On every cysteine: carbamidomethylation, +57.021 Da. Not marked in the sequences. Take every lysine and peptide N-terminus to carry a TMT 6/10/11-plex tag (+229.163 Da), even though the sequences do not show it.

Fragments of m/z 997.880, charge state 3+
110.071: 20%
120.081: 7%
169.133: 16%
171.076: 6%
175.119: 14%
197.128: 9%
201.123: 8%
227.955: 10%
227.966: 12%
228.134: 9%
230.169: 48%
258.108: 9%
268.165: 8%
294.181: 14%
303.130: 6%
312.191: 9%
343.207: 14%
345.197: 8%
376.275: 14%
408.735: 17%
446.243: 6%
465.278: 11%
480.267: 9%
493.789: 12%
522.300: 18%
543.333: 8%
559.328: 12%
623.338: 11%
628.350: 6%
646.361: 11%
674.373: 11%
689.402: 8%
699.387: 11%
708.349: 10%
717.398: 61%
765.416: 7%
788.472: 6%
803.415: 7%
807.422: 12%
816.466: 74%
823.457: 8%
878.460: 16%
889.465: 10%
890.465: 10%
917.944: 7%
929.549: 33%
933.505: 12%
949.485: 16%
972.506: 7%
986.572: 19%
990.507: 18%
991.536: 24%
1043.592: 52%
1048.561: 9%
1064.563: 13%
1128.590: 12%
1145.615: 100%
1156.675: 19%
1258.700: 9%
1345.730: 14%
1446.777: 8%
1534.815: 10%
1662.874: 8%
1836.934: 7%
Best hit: DTLSAVLGGISSGASTSLPVAAVNNHPAR
Conf.: 0.90
Molecular formula: C125[13C]4H216N37[15N]O43
Calculated monoisotopic mass: 2990.5988 Da
Matched intensity: 67%
Cleavages seen: 21 of 28
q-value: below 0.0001
Source protein: Dual E2 ubiquitin-conjugating enzyme/E3 ubiquitin-protein ligase BIRC6 (Bruce, A0A0B4KG50)
Protein positions: 3883-3911
Identified fragments: 175.119 (y1), 343.207 (y3), 480.267 (y4), 708.349 (y6), 807.422 (y7), 878.460 (y8), 1048.561 (y10), 1145.615 (y11), 1258.700 (y12), 1345.730 (y13), 1446.777 (y14), 345.197 (b1), 446.243 (b2), 559.328 (b3), 646.361 (b4), 717.398 (b5), 816.466 (b6), 929.549 (b7), 986.572 (b8), 1043.592 (b9), 1156.675 (b10), 1128.590 (y11-17), 628.350 (b4-18), 699.387 (b5-18), 689.402 (a5), 788.472 (a6), 169.133 (internal PV-28), 197.128 (internal PV), 201.123 (internal LS), 228.134 (internal LGG), 268.165 (internal PVA), 303.130 (internal SSGA), 110.071 (H immonium), 230.169 (intact tag)

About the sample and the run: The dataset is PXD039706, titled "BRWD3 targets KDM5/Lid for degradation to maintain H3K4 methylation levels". The analysed material came from Drosophila melanogaster. Experimental condition: material: embryos; time: 18-24 h after egg laying; extract: anti-HA immunoprecipitation; mixed conditions: BRWD3-HA IP and Oregon-R control IP, 3 replicates each. Enzyme used for proteolysis: trypsin. The fragmentation method was HCD, and the measurements were made on Orbitrap Fusion.